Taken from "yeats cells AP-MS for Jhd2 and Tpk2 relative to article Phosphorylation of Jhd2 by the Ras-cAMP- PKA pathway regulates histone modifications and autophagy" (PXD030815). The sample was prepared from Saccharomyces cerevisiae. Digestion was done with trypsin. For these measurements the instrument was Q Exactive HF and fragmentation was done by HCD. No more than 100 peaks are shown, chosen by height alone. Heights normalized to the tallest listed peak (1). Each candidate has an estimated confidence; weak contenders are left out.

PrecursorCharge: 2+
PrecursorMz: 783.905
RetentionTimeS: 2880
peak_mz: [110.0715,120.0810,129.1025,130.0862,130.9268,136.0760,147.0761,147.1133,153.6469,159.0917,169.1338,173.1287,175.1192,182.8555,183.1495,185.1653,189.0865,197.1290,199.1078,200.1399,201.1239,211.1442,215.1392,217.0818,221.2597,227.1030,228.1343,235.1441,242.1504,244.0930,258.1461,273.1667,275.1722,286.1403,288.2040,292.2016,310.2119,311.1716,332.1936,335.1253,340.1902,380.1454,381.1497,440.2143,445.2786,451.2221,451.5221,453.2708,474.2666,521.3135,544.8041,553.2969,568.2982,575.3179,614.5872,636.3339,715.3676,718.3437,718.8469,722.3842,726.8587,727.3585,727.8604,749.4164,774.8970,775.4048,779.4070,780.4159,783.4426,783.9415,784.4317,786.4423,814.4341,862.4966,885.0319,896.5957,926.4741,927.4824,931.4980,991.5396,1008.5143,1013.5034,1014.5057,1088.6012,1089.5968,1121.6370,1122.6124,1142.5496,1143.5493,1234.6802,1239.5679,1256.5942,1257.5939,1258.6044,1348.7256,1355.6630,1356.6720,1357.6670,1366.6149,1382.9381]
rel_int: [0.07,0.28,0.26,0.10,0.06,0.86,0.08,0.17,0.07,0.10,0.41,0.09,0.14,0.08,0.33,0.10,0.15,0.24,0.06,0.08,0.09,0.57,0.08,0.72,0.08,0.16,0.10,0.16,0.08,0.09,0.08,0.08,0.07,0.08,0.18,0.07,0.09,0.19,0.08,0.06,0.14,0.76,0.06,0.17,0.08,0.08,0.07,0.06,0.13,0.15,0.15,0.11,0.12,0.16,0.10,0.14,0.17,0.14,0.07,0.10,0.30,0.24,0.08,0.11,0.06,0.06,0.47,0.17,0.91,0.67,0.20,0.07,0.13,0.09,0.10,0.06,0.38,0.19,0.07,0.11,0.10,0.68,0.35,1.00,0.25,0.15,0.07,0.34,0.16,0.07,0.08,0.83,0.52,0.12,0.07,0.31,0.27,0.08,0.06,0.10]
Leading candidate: SEYVPEIIDFVQK (0.99)
From protein: Cysteine--tRNA ligase (YNL247W, P53852); Precursor neutral mass: 1565.795 Da; Specificity: one end was not made by the enzyme; Order taken from the database: S1-E2, F10-V11
Matched peaks: 120.0810 -> immonium F, 129.1025 -> y1-18, 130.0862 -> y1-17, 136.0760 -> immonium Y, 147.1133 -> y1, 189.0865 -> a2, 217.0818 -> b2, 258.1461 -> y2-17, 275.1722 -> y2, 380.1454 -> b3, 381.1497 -> b3+i, 453.2708 -> PEII internal, 521.3135 -> y4, 544.8041 -> y9(2+), 568.2982 -> PEIID internal, 636.3339 -> y5, 715.3676 -> PEIIDF internal, 749.4164 -> y6, 774.8970 -> precursor-18(2+), 775.4048 -> precursor-18(2+)+i, 862.4966 -> y7, 991.5396 -> y8, 1088.6012 -> y9, 1089.5968 -> y9+i